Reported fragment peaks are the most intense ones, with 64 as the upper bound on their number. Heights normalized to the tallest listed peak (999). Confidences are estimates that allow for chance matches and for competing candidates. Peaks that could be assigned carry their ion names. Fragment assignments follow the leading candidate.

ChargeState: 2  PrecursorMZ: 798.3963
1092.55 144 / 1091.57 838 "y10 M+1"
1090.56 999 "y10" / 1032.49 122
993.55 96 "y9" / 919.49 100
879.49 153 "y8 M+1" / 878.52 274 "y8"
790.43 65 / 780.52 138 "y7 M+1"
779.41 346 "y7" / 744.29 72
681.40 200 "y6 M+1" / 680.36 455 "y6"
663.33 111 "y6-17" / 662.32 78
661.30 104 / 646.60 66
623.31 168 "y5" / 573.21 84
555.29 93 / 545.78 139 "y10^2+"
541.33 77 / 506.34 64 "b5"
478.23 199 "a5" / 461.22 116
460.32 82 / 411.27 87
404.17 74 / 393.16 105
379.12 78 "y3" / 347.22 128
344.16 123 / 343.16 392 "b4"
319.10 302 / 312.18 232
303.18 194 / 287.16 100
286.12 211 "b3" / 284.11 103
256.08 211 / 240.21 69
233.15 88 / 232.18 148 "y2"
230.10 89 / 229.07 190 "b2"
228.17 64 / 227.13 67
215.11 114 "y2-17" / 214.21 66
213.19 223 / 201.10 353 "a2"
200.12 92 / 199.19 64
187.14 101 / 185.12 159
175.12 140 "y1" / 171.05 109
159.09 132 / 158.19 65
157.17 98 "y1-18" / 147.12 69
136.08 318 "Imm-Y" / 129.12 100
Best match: DLGGYPDVVGPFFGR
Confidence: 0.99
Calculated monoisotopic mass: 1594.7780 Da
Precursor mass error: +0.0 ppm
Cleavages seen: 12 of 14

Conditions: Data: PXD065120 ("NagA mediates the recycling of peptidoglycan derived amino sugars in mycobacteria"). Sample species: Mycolicibacterium smegmatis. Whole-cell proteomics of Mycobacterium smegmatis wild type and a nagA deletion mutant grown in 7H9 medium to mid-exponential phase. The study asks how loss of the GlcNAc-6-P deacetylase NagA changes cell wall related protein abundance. Sample conditions: material: whole cells; medium: Middlebrook 7H9; time: mid-exponential phase (OD600 0.8); genotype: nagA deletion mutant. Protein digestion was performed with trypsin. Measured on Orbitrap Fusion. Fragment m/z values are accurate only to about 0.5.